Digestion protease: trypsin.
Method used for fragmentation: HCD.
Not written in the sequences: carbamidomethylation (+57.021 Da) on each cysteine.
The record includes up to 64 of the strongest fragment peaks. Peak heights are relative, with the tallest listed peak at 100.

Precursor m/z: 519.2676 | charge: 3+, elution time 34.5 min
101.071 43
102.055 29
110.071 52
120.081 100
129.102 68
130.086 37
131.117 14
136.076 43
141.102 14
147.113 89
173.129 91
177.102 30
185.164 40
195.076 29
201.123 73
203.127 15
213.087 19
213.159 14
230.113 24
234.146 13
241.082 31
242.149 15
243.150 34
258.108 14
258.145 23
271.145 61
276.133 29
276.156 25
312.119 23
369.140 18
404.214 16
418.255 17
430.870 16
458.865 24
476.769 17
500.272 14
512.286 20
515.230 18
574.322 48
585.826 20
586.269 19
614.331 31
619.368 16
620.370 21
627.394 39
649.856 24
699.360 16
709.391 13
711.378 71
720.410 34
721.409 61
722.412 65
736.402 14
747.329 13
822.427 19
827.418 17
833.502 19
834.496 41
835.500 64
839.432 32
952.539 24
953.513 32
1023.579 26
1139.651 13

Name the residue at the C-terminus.
Lysine, K.

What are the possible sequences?
QEAGFALQHGLQEK
Match confidence: near certain, 99%

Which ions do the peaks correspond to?
y1 147.113; y2 276.156; y3 404.214; y5 574.322; y6 711.378; y7 839.432; y8 952.539; y8^2 476.769; y9 1023.579; y9^2 512.286; y10^2 585.826; y11^2 614.331; y12^2 649.856; b2 258.108; y1-H2O 129.102; y1-NH3 130.086; y2-H2O 258.145; y4-NH3 500.272; y7-NH3 822.427; b2-NH3 241.082; b3-NH3 312.119; b4-NH3 369.140; b5-H2O 515.230; b6-H2O 586.269; b7-H2O 699.360; b8-H2O 827.418; a1 101.071; a2 230.113; int(LQ) 242.149; int(AGF) 276.133; Imm-E 102.055; Imm-H 110.071; Imm-F 120.081

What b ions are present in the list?
b2.